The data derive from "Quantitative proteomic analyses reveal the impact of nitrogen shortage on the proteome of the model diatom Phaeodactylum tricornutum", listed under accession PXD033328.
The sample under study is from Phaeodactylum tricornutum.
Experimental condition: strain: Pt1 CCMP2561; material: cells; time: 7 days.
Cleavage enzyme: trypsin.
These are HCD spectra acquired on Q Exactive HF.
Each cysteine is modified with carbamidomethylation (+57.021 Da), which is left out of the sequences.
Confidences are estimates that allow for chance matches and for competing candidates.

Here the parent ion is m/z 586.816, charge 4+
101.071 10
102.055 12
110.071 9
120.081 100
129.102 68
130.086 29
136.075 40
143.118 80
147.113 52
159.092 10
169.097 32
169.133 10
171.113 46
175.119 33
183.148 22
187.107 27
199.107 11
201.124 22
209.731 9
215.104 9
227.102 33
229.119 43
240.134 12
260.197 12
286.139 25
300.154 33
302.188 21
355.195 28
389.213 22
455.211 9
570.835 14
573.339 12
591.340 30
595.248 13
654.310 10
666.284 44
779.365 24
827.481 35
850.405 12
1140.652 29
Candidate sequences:
* NDHIDALAVDVPEKPEEVILK | high, 90%
Formula: C104H170N26O35
Explained intensity: 40%
Cleavages seen: 8 of 20
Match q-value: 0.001
From protein: Helicase ATP-binding domain-containing protein (PTTT1_LOCUS40659, A0A8J9X5G1)
Protein's organism: Phaeodactylum tricornutum
Observed mass: 2343.235 Da
Stretches of unproven order: N1-D5, V9-V11, P12-K14, P15-I19
Peak identities: 147.113 = y1 +K | 260.197 = y2 +L | 827.481 = y7 | 591.340 = y10 2+ +PEK | 595.248 = b5 | 666.284 = b6 +A | 779.365 = b7 +L | 850.405 = b8 +A | 129.102 = y1-H2O | 130.086 = y1-NH3 | 286.139 = internal AVD | 300.154 = internal IDA | 355.195 = internal PEK | 455.211 = internal PEEV | 102.055 = E immonium | 110.071 = H immonium